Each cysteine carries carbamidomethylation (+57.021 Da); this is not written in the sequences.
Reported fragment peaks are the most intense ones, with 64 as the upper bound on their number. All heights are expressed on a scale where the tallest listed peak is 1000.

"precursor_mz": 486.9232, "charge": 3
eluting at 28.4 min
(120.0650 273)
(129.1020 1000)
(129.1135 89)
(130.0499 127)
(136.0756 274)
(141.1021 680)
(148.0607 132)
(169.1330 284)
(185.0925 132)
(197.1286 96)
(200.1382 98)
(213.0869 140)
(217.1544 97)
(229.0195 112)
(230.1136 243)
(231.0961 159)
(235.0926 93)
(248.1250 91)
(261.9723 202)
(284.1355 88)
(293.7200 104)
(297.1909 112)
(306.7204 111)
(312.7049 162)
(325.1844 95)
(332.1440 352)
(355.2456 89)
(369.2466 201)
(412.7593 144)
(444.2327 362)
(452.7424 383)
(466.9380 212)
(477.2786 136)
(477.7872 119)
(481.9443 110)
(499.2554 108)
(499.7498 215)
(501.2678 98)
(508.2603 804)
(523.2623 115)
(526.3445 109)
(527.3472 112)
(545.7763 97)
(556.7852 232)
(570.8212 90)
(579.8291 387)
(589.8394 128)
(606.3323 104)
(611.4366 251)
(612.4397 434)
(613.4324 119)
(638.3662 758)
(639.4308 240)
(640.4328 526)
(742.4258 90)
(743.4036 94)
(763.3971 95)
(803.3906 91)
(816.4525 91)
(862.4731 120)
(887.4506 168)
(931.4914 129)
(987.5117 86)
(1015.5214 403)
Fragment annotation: 120.0650 y1, 129.1135 imm. R, 230.1136 y2-H2O, 231.0961 y2-NH3, 248.1250 y2, 325.1844 internal QPV, 444.2327 b8^2, 499.2554 b9-H2O^2, 499.7498 b9-NH3^2, 508.2603 b9^2, 556.7852 b10^2, 606.3323 b11^2, 887.4506 b8, 1015.5214 b9
Call: KSREDLSAQPVQT
Probability: 90%
Other candidates: -
Mods: none
Precursor mass error: +0.2 ppm
Share of listed intensity explained: 25%
Bonds covered: 5 of 12
Source protein: Tight junction protein 1 (TJP1, Q07157)
Position in protein: 616-628
Observed mass: 1457.748 Da
Order not fixed by the main ion series: K1-A8

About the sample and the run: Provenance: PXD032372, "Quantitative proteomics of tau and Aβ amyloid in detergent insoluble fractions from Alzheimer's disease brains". Source species: Homo sapiens. Sample details: material: frontal cortex; clinical group: Alzheimer's disease. The digest was prepared with Lys-N. Acquisition: HCD on Orbitrap Eclipse.